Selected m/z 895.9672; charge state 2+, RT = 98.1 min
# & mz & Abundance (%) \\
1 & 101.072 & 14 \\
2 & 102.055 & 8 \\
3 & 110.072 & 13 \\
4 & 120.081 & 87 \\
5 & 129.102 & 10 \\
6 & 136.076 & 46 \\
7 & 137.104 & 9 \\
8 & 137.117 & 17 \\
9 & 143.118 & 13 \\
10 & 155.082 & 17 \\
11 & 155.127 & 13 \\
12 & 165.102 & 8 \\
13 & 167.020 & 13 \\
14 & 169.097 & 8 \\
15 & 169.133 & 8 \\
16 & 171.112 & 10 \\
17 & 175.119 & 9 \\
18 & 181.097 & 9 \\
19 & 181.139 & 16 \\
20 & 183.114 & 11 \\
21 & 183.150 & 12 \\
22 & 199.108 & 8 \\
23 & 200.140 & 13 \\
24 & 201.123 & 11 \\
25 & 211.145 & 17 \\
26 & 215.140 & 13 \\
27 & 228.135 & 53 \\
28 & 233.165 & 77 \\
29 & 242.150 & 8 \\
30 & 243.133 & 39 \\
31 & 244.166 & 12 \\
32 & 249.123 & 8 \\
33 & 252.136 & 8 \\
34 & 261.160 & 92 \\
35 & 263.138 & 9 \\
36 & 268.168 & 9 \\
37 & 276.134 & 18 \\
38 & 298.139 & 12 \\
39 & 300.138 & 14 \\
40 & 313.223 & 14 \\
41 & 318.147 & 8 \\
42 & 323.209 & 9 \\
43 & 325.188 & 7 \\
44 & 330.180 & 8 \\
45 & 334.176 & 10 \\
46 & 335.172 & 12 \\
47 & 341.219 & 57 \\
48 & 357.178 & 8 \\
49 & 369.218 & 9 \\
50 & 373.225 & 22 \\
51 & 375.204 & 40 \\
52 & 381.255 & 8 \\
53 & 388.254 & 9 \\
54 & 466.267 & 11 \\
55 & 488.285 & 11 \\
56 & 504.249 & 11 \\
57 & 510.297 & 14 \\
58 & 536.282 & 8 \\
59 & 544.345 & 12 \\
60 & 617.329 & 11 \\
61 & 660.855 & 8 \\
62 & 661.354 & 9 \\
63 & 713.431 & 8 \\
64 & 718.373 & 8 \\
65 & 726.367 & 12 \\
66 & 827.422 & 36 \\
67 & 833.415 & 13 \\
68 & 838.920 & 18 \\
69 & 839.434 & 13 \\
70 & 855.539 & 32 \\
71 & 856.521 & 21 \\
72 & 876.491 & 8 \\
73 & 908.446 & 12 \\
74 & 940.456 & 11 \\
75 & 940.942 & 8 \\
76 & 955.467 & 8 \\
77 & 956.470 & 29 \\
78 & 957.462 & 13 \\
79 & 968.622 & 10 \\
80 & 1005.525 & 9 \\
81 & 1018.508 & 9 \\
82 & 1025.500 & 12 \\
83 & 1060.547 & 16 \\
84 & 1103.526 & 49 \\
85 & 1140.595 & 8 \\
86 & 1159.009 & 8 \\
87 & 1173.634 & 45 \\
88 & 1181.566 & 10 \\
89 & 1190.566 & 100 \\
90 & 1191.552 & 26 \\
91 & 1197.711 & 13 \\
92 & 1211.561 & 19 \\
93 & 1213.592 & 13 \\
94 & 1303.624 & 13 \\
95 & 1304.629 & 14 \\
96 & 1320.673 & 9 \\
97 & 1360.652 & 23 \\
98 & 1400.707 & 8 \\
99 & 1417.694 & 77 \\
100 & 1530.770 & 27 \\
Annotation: y1+ +R(+6) at 181.139 | y3+ +SL at 381.255 | y4+ +E at 510.297 | y6+ +TD at 726.367 | y7+ +T at 827.422 | y8+ +E at 956.470 | y9+ +F at 1103.526 | y10+ +S at 1190.566 | y11+ +L at 1303.624 | y12+ +G at 1360.652 | y13+ +G at 1417.694 | y14+ +I at 1530.770 | y15++ +F at 839.434 | b2+ +LF at 261.160 | b5+ +IGG at 488.285 | a2+ at 233.165 | IGG internal at 228.135 | IGGL internal at 341.219 | FIGG internal at 375.204 | immonium E at 102.055 | immonium F at 120.081 | y11+ M+1 at 1304.629
Suggested sequence: LFIGGLSFETTDESLR(+6)
Posterior probability: 99%
Calculated mass: 1789.9194 Da; Matched intensity: 46%; Bond coverage: 13 of 15; Precursor neutral mass: 1789.920 Da; Stretches of unproven order: T11-D12, S14-L15

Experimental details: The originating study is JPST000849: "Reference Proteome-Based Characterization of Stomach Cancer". Sample origin: Homo sapiens. Protein cleavage by trypsin. Measured on Q Exactive (HCD).